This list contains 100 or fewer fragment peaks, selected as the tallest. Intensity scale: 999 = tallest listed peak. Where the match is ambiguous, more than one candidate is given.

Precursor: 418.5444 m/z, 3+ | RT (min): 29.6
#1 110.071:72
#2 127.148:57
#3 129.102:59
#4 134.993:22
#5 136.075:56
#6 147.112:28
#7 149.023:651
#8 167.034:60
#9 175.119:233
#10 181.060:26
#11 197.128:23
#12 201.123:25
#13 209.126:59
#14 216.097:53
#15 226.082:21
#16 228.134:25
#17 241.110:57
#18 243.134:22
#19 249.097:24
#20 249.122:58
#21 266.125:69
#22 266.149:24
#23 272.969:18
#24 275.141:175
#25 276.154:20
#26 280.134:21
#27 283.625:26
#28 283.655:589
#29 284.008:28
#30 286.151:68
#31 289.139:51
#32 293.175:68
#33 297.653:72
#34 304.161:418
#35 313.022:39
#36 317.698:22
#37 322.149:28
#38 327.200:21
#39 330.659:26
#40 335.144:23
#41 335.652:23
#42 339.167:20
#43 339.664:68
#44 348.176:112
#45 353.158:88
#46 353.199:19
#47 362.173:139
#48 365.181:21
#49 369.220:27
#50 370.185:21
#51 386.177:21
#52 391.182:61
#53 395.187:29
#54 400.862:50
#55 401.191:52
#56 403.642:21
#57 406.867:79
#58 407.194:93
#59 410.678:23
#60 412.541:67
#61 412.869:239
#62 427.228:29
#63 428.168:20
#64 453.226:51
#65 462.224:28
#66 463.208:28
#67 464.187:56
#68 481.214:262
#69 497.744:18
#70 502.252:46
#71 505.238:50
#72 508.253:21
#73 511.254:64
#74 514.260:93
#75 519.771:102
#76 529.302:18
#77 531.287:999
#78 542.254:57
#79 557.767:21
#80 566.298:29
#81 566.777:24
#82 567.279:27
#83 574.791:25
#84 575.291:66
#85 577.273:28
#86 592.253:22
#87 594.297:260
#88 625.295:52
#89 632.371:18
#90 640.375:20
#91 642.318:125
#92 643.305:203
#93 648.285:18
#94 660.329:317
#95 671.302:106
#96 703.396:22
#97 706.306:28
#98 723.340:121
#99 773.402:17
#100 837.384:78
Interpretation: SQHQLENLER
Match confidence: 0.99
PTMs: none; Precursor error: -3.7 ppm; Intensity explained: 56%; Organism: Homo sapiens; Measured neutral mass: 1252.611 Da
Ion assignments:
110.07  immonium H
175.12  y1
209.13  y3(2+)
216.10  b2
228.13  NL internal
241.11  b4(2+)
243.13  LE internal
266.13  QH internal
266.15  y4(2+)
286.15  y2-18
289.14  b5-17(2+)
297.65  b5(2+)
304.16  y2
335.14  b3-18
353.16  b3
362.17  b6(2+)
410.68  b7-17(2+)
412.54  parent-18(3+)
412.87  parent-17(3+)
463.21  b4-18
464.19  b4-17
481.21  b4
508.25  HQLE internal
511.25  y8-17(2+)
514.26  y4-17
519.77  y8(2+)
531.29  y4
574.79  y9-18(2+)
575.29  y9-17(2+)
577.27  b5-17
594.30  b5
642.32  y5-18
643.31  y5-17
660.33  y5
706.31  b6-17
723.34  b6
837.38  b7

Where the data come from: Sample: Homo sapiens. Protein cleavage by trypsin. The method of fragmentation was HCD.